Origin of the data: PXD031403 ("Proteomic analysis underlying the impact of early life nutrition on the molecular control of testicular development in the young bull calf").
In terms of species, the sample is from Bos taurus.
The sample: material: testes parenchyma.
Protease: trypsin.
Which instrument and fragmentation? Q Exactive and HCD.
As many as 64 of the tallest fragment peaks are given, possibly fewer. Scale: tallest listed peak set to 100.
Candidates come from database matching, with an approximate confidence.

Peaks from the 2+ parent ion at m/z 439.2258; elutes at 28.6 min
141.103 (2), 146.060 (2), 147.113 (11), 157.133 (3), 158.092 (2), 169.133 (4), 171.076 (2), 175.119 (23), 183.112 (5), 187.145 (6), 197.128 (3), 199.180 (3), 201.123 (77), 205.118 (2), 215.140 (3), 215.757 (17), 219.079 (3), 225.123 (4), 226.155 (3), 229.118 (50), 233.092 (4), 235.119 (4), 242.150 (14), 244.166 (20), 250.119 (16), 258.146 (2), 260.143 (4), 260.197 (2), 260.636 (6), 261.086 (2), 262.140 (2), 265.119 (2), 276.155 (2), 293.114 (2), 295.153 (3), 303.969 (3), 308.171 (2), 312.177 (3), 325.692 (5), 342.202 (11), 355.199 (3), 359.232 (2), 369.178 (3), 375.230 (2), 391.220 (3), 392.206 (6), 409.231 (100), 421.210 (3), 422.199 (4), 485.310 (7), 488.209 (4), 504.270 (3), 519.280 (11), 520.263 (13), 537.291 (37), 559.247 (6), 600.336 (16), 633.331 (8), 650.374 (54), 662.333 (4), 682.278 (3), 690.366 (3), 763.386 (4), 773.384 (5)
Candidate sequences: {"NYDLQPK": "fairly confident, 90%"}
Modifications: none | Theoretical neutral mass: 876.4341 Da | Share of listed intensity explained: 12% | Cleavages seen: 4 of 6
What each peak is:
141.103 2 ?
146.060 2 ?
147.113 11 y(1)
157.133 3 ?
158.092 2 ?
169.133 4 ?
171.076 2 ?
175.119 23 ?
183.112 5 ?
187.145 6 ?
197.128 3 ?
199.180 3 ?
201.123 77 ?
205.118 2 ?
215.140 3 ?
215.757 17 ?
219.079 3 ?
225.123 4 ?
226.155 3 y(2)-H2O
229.118 50 ?
233.092 4 ?
235.119 4 ?
242.150 14 ?
244.166 20 y(2)
250.119 16 a(2)
258.146 2 ?
260.143 4 ?
260.197 2 ?
260.636 6 ?
261.086 2 b(2)-NH3
262.140 2 ?
265.119 2 ?
276.155 2 ?
293.114 2 ?
295.153 3 ?
303.969 3 ?
308.171 2 ?
312.177 3 ?
325.692 5 ?
342.202 11 ?
355.199 3 y(3)-NH3
359.232 2 ?
369.178 3 ?
375.230 2 ?
391.220 3 ?
392.206 6 ?
409.231 100 ?
421.210 3 ?
422.199 4 ?
485.310 7 y(4)
488.209 4 ?
504.270 3 ?
519.280 11 ?
520.263 13 ?
537.291 37 ?
559.247 6 ?
600.336 16 y(5)
633.331 8 ?
650.374 54 ?
662.333 4 ?
682.278 3 ?
690.366 3 ?
763.386 4 ?
773.384 5 ?
Probable second peptide in the scan: DLLQPHR, 2+, precursor 439.75. Ions: 175.119 -> y(1), 229.118 -> b(2), 312.177 -> y(2), 342.202 -> b(3), 409.231 -> y(3), 537.291 -> y(4), 650.374 -> y(5)